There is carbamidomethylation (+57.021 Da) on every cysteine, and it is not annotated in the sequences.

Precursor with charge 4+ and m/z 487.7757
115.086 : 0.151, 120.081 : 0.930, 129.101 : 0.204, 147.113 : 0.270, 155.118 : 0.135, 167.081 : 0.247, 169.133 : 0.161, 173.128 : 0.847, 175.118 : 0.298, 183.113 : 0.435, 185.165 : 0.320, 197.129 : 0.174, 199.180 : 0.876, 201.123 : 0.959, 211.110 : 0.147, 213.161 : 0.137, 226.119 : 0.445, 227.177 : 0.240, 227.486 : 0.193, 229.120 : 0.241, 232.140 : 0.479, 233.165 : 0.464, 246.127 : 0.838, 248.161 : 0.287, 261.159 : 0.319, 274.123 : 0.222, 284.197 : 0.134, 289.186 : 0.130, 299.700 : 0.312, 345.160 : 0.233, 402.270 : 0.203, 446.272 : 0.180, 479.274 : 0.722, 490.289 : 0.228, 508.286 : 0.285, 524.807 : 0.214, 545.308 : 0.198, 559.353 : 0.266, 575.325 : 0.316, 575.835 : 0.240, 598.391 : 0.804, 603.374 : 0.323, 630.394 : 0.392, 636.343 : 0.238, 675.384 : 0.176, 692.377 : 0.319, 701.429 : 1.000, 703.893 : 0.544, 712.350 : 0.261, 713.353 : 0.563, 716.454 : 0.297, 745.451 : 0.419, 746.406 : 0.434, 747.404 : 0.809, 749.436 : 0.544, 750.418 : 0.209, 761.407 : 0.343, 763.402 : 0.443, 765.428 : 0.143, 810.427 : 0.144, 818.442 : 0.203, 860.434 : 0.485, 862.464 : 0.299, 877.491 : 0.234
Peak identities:
| m/z | ion |
|---|---|
| 175.118 | y1 +R |
| 232.140 | y2 +G |
| 524.807 | y9++ |
| 575.325 | y10++ +T |
| 675.384 | y12++ +SI |
| 703.893 | y13++ +G |
| 201.123 | b2 +LS |
| 183.113 | b2-H2O |
| 173.128 | a2 |
Proposed peptide: LSLNNGSITHLVVRPDGR - highly likely
PTMs: none; Molecular formula: C83H142N28O26; Share of listed intensity explained: 18%; Bond coverage: 7 of 17; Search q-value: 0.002; Source protein: Serine/threonine-protein phosphatase PGAM5, mitochondrial (PGAM5, E1BIE7); Residues whose order the peaks leave open: L1-S2, L3-N5, S7-I8, H10-D16

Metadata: Sample organism: Bos taurus. Conditions of this sample: strain: Holstein; material: rumen epithelium. enzyme=trypsin. Fragmentation by HCD; spectra measured on Q Exactive HF.